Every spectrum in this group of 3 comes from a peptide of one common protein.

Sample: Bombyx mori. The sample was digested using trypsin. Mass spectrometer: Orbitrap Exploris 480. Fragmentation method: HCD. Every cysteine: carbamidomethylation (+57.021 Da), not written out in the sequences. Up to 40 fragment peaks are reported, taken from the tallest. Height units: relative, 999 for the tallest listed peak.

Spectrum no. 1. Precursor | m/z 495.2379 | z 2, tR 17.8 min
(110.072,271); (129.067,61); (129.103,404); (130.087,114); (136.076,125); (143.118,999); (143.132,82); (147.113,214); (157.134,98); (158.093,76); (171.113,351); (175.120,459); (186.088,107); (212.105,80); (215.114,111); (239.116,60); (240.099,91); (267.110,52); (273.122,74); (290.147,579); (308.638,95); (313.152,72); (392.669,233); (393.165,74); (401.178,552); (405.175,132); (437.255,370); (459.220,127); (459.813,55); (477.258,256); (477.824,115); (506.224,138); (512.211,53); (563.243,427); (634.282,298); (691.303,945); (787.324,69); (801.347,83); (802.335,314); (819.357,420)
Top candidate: AVQGAGTDDR
Estimated confidence: 0.99
Identified fragments:
175.12  y1
290.15  y2
405.18  y3
506.22  y4
563.24  y5
634.28  y6
691.30  y7
819.36  y8
171.11  b2
158.09  y1-NH3
273.12  y2-NH3
308.64  y6-H2O++
801.35  y8-H2O
802.34  y8-NH3
401.18  y8-H2O++
143.12  a2
129.07  internal GA
186.09  internal QG

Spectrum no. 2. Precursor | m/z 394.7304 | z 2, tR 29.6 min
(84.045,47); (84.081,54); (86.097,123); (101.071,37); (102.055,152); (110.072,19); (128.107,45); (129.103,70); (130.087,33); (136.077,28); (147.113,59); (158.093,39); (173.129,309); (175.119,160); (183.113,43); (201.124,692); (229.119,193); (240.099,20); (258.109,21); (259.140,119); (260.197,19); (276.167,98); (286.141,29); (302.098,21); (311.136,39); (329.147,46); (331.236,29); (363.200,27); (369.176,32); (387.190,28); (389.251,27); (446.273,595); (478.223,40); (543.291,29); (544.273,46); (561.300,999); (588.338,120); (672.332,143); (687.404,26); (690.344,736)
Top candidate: TVEQAIK
Estimated confidence: 0.98
Identified fragments:
147.11  y1
260.20  y2
331.24  y3
588.34  y5
687.40  y6
201.12  b2
129.10  y1-H2O
130.09  y1-NH3
183.11  b2-H2O
173.13  a2
311.14  internal EQA-H2O
329.15  internal EQA
84.05  E-H2O immonium
84.08  K-NH3 immonium
86.10  L/I immonium
101.07  Q immonium
102.06  E immonium

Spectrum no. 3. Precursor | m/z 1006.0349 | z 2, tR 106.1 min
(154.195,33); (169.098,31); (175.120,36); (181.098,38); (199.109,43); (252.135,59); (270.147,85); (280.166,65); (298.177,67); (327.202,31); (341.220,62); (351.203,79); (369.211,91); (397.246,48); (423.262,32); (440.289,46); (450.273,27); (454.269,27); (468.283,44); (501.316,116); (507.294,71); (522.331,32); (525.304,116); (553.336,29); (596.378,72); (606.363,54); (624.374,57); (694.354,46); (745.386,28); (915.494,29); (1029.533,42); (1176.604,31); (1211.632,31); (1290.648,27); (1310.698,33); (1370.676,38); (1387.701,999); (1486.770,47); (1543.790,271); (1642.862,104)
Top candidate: APTVVGVPNFNAVEDAAALR
Estimated confidence: 0.99
Identified fragments:
175.12  y1
501.32  y5
745.39  y7
915.49  y9
1029.53  y10
1176.60  y11
1290.65  y12
1387.70  y13
694.35  y13++
1486.77  y14
1543.79  y15
1642.86  y16
169.10  b2
270.15  b3
369.21  b4
468.28  b5
525.30  b6
624.37  b7
1370.68  y13-NH3
252.14  b3-H2O
351.20  b4-H2O
450.27  b5-H2O
507.29  b6-H2O
606.36  b7-H2O
341.22  a4
440.29  a5
596.38  a7
181.10  internal PT-H2O
199.11  internal PT
280.17  internal PTV-H2O
298.18  internal PTV
327.20  internal AAAL
397.25  internal PTVV
454.27  internal PTVVG
553.34  internal PTVVGV

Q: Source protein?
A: Annexin (778459, Q2F5T7).

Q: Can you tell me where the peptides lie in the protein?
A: APTVVGVPNFNAVEDAAALR (6-25), TVEQAIK (224-230), AVQGAGTDDR (262-271).

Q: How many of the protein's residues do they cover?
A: Sequence coverage: 37/324 residues, 11%.